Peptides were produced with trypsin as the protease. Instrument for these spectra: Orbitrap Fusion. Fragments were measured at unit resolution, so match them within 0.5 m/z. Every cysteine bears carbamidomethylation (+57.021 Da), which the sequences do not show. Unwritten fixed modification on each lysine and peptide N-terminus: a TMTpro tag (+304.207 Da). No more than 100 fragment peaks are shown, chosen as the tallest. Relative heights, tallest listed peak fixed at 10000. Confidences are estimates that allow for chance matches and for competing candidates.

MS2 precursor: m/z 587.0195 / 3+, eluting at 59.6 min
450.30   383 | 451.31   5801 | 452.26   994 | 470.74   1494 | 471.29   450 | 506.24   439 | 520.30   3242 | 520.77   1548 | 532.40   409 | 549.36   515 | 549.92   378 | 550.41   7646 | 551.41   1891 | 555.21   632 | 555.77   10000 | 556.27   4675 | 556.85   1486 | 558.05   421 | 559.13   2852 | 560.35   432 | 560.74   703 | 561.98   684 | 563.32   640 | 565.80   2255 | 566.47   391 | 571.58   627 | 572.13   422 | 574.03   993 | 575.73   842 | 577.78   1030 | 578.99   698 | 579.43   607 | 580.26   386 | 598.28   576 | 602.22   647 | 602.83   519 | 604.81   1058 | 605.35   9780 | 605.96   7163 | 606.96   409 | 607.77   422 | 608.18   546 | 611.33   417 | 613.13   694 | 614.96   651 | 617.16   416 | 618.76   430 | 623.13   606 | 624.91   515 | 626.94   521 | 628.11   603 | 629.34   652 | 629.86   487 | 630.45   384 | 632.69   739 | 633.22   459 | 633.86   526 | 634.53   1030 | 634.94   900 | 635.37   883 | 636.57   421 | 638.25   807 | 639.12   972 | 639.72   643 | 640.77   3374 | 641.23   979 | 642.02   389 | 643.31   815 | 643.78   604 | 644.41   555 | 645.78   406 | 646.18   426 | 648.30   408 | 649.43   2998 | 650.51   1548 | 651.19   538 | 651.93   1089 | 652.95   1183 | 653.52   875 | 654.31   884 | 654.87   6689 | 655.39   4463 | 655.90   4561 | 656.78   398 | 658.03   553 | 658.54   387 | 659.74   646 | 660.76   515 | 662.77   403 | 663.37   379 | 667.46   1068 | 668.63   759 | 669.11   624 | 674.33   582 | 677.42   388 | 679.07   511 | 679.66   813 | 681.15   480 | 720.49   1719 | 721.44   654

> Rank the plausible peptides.
- THYYAVAVVK - very high

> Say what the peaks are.
555.77 b7^2 | 605.35 b8^2 | 550.41 y2 | 654.87 b9^2 | 451.31 y1 | 520.30 b6^2 | 649.43 y3 | 551.41 y2 isotope | 720.49 y4 | 650.51 y3 isotope | 470.74 b5^2 | 452.26 y1 isotope | 721.44 y4 isotope